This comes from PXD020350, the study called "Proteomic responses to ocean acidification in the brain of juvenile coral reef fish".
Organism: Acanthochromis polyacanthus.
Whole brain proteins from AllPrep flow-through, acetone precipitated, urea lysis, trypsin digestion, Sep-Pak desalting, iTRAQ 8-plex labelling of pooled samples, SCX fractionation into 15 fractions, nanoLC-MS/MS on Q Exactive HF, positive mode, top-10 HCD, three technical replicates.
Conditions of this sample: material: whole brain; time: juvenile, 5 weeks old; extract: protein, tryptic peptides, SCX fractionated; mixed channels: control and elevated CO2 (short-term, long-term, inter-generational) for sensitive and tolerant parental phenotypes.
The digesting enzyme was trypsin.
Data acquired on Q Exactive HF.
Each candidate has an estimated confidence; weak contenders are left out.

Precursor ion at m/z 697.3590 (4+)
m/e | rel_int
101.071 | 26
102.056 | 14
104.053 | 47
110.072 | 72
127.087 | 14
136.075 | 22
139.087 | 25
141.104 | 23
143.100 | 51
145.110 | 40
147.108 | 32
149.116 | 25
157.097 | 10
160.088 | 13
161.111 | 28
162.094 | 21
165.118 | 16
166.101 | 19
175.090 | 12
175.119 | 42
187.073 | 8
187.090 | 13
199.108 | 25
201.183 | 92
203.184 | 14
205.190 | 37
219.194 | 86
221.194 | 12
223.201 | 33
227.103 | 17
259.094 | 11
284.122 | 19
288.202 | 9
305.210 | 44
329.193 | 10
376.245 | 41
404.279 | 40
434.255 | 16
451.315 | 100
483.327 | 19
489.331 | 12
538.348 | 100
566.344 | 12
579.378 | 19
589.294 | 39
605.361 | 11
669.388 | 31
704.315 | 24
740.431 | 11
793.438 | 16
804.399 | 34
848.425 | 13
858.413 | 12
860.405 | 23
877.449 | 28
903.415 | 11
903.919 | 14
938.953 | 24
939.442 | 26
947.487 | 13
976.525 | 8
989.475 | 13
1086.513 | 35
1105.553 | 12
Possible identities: {"[iTRAQ8plex]-VTGEADVEFATHEDAVAAMSK[iTRAQ8plex]": "99%"}
Modified residues: an iTRAQ 8-plex tag on the N-terminus and an iTRAQ 8-plex tag on K21
Chemical formula: C106[13C]14H192N30[15N]2O41S
Bond coverage: 10 of 20
Source protein: Heterogeneous nuclear ribonucleoprotein H1 (A0A3Q1G668)
Protein positions: 291-311
Taxon: Acanthochromis polyacanthus
Observed mass: 2785.407 Da
Residues whose order the peaks leave open: T2-D6, F9-D14, V16-A17
Annotation: {"451.315": "y(1)", "538.348": "y(2)", "669.388": "y(3)", "740.431": "y(4)", "404.279": "b(1)", "877.449": "b(6)", "976.525": "b(7)", "1105.553": "b(8)", "903.415": "b(14)++", "938.953": "b(15)++", "793.438": "y(5)-H2O", "102.056": "imm. E", "104.053": "imm. M", "110.072": "imm. H", "305.210": "intact tag", "903.919": "b(14)++ 13C"}